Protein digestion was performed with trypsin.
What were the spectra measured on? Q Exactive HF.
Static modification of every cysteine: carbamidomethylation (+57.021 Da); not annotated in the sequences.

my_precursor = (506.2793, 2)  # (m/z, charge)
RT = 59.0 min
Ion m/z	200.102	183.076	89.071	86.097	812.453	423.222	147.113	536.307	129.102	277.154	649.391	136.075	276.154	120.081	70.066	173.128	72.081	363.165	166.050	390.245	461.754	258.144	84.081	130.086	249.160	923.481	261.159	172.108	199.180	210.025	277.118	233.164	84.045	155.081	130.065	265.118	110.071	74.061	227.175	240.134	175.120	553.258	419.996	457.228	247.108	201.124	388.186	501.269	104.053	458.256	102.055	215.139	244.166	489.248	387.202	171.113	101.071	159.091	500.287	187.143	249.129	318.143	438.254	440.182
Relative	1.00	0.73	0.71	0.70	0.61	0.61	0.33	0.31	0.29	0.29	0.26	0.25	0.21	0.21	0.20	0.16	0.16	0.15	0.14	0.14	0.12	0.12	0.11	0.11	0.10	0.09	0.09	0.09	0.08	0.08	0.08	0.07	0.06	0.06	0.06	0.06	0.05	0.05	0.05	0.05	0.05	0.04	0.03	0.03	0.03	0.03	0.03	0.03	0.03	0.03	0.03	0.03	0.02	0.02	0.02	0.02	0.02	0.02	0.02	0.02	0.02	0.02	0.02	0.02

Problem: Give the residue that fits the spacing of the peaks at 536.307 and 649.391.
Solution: The interval measures 113.084 and matches leucine or isoleucine (L/I), residue mass 113.084.

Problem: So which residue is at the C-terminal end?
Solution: Residue: lysine (K).

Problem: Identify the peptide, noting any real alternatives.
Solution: AQYLIFEK (0.99)

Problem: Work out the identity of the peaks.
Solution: 84.045 imm. E-H2O, 84.081 imm. K-NH3, 86.097 imm. L/I, 101.071 imm. Q, 102.055 imm. E, 120.081 imm. F, 129.102 y1-H2O, 130.086 y1-NH3, 136.075 imm. Y, 147.113 y1, 172.108 a2, 183.076 b2-NH3, 199.180 internal LI-CO, 200.102 b2, 227.175 internal LI, 233.164 internal IF-CO, 249.160 internal YL-CO, 258.144 y2-H2O, 261.159 internal IF, 276.154 y2, 277.118 internal FE, 277.154 internal YL, 363.165 b3, 423.222 y3, 461.754 y7-H2O^2, 536.307 y4, 649.391 y5, 812.453 y6, 923.481 y7-NH3